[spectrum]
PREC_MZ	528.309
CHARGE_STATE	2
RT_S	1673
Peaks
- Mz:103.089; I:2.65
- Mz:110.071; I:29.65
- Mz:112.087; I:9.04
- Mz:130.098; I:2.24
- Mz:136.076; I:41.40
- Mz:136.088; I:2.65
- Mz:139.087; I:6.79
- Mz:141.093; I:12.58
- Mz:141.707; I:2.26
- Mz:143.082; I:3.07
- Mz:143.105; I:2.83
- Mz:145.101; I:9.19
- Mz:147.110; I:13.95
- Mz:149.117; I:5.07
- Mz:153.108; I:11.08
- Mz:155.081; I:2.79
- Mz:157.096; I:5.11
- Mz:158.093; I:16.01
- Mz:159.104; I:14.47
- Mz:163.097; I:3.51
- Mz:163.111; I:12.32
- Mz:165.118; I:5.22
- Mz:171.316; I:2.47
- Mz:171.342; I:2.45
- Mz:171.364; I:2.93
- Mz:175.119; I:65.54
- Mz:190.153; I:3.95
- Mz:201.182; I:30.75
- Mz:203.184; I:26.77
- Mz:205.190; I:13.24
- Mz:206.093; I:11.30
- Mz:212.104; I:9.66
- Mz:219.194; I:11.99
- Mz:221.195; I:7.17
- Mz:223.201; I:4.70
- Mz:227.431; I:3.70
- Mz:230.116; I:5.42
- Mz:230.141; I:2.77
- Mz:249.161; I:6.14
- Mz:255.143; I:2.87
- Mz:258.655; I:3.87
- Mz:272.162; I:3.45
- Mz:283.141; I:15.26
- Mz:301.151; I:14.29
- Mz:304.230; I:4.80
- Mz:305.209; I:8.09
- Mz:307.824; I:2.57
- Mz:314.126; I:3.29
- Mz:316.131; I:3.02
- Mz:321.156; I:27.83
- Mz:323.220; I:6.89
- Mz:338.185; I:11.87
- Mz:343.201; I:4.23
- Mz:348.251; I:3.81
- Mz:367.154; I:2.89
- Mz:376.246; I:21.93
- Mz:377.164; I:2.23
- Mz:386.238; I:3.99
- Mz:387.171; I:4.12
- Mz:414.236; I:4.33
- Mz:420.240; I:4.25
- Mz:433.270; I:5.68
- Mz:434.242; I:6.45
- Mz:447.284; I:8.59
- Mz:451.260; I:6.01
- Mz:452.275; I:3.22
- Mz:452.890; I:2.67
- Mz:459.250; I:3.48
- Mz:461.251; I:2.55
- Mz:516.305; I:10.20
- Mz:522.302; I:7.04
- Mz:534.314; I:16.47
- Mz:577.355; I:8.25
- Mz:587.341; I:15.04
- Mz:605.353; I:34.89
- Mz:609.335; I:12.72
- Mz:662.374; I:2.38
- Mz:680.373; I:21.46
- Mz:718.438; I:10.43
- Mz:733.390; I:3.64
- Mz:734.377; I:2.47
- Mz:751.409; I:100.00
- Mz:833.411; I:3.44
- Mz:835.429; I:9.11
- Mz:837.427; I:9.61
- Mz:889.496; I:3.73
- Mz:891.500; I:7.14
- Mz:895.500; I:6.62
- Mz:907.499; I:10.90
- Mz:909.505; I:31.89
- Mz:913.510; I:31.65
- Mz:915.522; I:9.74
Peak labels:
175.119: y1 +R
338.185: y2 +Y
451.260: y3 +I
522.302: y4 +A
609.335: y5 +S
680.373: y6 +A
376.246: b1 +(itraq8)-A
447.284: b2 +A
534.314: b3 +S
605.353: b4 +A
718.438: b5 +I
158.093: y1-17
321.156: y2-17
434.242: y3-17
662.374: y6-18
516.305: b3-18
587.341: b4-18
348.251: a1
112.087: R-17 immonium
136.076: Y immonium
Suggested sequence: (itraq8)-AASAIYR 99%
Mods: an iTRAQ 8-plex tag on the N-terminus; Intensity explained: 35%; Measured neutral mass: 1054.603 Da; Order taken from the database: none

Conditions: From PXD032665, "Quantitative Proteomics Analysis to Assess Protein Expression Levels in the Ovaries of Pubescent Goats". The sample derives from Capra hircus. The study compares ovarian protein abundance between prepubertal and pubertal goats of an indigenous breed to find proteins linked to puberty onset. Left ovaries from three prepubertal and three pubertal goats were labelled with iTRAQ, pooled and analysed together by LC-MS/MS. Protein cleavage by trypsin. Acquired on Q Exactive HF.